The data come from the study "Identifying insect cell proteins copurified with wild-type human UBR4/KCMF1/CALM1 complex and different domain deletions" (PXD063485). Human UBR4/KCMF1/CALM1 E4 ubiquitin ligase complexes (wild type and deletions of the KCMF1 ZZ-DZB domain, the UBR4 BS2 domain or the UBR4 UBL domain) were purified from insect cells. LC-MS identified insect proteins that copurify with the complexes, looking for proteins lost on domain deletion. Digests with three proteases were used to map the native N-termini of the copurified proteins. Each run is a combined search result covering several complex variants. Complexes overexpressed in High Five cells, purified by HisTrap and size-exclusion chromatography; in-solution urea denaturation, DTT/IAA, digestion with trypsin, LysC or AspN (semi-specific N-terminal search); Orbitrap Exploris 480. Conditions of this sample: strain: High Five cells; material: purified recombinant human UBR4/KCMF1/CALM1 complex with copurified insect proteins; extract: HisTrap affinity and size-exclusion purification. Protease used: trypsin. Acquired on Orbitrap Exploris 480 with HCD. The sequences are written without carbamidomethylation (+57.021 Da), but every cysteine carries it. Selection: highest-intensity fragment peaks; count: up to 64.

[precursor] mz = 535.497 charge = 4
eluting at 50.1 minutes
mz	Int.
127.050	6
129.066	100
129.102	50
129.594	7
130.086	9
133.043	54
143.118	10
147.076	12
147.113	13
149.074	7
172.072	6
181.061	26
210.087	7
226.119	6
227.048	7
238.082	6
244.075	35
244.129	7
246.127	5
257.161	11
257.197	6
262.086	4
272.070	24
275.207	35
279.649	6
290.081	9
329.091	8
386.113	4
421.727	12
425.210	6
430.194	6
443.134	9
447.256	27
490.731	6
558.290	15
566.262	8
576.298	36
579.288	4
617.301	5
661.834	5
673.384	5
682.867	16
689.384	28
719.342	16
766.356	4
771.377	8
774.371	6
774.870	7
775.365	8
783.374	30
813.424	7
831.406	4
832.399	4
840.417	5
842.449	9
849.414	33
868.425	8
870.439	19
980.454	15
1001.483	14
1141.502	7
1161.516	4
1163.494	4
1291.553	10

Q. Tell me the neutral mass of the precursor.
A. 2137.959 Da, obtained as 4 × (m/z − 1.00728).

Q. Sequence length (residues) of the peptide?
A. The peptide has 19 residues.

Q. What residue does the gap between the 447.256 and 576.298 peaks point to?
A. The spacing of 129.042 matches glutamate (E), whose residue mass is 129.043.

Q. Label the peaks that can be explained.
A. 147.113 = y1 +K, 275.207 = y2 +K, 447.256 = y4 +GD, 576.298 = y5 +E, 689.384 = y6 +L, 849.414 = y7 +C, 425.210 = y7++, 980.454 = y8 +M, 490.731 = y8++, 661.834 = y11++ +RSV, 719.342 = y12++ +D, 783.374 = y13++ +Q, 868.425 = y15++ +GL, 579.288 = y15+++, 617.301 = y17+++ +GG, 290.081 = b2 +EC, 129.102 = y1-H2O, 130.086 = y1-NH3, 257.197 = y2-H2O, 129.594 = y2-NH3++, 558.290 = y5-H2O, 279.649 = y5-H2O++, 831.406 = y7-H2O, 774.371 = y13-H2O++, 272.070 = b2-H2O, 329.091 = b3-H2O, 386.113 = b4-H2O, 443.134 = b5-H2O, 1141.502 = b11-H2O, 262.086 = a2, 172.072 = internal-GGG, 244.129 = internal-DK, 430.194 = internal-EGDK, 133.043 = imm C(cam), 774.870 = y13-H2O++ isotope, 775.365 = y13-H2O++ 2nd isotope

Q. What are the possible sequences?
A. ECGGGLQDRSVMCLEGDKK
Match probability: 0.99